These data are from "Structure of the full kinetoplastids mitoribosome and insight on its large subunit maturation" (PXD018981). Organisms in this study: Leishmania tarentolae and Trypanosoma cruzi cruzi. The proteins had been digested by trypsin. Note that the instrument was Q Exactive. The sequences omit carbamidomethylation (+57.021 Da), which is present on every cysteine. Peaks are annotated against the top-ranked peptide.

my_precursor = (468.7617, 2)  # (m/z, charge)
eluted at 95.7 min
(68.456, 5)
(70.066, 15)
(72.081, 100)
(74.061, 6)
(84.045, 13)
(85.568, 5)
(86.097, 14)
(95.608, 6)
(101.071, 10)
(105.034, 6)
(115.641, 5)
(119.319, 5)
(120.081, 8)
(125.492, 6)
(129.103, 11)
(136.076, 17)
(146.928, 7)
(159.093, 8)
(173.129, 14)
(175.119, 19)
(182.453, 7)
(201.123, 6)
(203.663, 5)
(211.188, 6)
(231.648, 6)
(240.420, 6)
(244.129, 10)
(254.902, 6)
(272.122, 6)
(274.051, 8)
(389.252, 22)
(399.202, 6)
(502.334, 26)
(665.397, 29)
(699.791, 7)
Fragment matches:
| m/z | ion |
|---|---|
| 175.119 | y1 +R |
| 389.252 | y3 +LT |
| 502.334 | y4 +I |
| 665.397 | y5 +Y |
| 272.122 | b3 +DGV |
| 244.129 | a3 |
| 72.081 | Imm-V |
| 74.061 | Imm-T |
| 86.097 | Imm-L/I |
| 136.076 | Imm-Y |
Candidates, best first:
1. DGVYILTR | secure, 98%
Modifications: none; Calculated mass: 935.5076 Da; Precursor mass error: +1.3 ppm; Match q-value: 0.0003; Protein: Uncharacterized protein (LtaPh_2830000, A0A640KL84); Neutral mass: 935.509 Da; Order not fixed by the main ion series: D1-V3, L6-T7